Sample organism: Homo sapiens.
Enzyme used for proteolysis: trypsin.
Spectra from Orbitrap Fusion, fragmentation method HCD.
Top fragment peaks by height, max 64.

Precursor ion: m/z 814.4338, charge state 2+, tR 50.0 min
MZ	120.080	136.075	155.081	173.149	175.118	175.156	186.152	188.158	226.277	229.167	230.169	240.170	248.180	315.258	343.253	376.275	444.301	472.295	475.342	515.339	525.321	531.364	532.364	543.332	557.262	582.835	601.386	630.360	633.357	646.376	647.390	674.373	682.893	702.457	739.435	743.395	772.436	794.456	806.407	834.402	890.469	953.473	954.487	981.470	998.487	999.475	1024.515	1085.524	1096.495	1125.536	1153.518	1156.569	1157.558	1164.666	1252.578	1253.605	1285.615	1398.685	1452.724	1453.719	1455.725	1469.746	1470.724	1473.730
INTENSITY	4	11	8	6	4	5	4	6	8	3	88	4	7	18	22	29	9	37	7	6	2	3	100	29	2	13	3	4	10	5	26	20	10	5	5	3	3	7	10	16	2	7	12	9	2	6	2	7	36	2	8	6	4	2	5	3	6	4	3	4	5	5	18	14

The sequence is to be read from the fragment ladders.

A neutral mass of 1626.853 Da follows from the precursor at m/z 814.4338 with charge 2+.

y ladder, read from the C-terminal end, beginning with water plus a proton (19.018):
y1 376.275: +357.257 = K(+229.16)
y2 475.342: +99.067 = V
y3 532.364: +57.022 = G
y4 647.390: +115.026 = D
y5 794.456: +147.066 = F
y6 954.487: +160.031 = C(+57.02)
y7 1085.524: +131.037 = M
y8 1156.569: +71.045 = A
y9 1285.615: +129.046 = E
Taking the last y ion from MH+ leaves 342.25 = L/I with the terminal +229.16

The b-ion series, read from the N-terminus, with a start of 1.007 (one proton):
b1 343.253: +342.246 = L/I with the terminal +229.16
b2 472.295: +129.042 = E
b3 543.332: +71.037 = A
b4 674.373: +131.041 = M
b5 834.402: +160.029 = C(+57.02)
b6 981.470: +147.068 = F
b7 1096.495: +115.025 = D
b8 1153.518: +57.023 = G
b9 1252.578: +99.060 = V
From the last b ion up to MH+ less water: 357.27 = K(+229.16)

With a calculated mass of 1626.852 Da, (tmt)-LEAMC(cam)FDGVK(tmt) is the matched peptide. These steps cannot tell L from I.

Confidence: 99%
Fragment matches: 376.275 y1 | 475.342 y2 | 532.364 y3 | 647.390 y4 | 794.456 y5 | 954.487 y6 | 1085.524 y7 | 1156.569 y8 | 1285.615 y9 | 343.253 b1 | 472.295 b2 | 543.332 b3 | 674.373 b4 | 834.402 b5 | 981.470 b6 | 1096.495 b7 | 1153.518 b8 | 1252.578 b9 | 630.360 y4-NH3 | 525.321 b3-H2O | 315.258 a1 | 444.301 a2 | 515.339 a3 | 646.376 a4 | 806.407 a5 | 953.473 a6 | 120.080 imm. F | 230.169 whole tag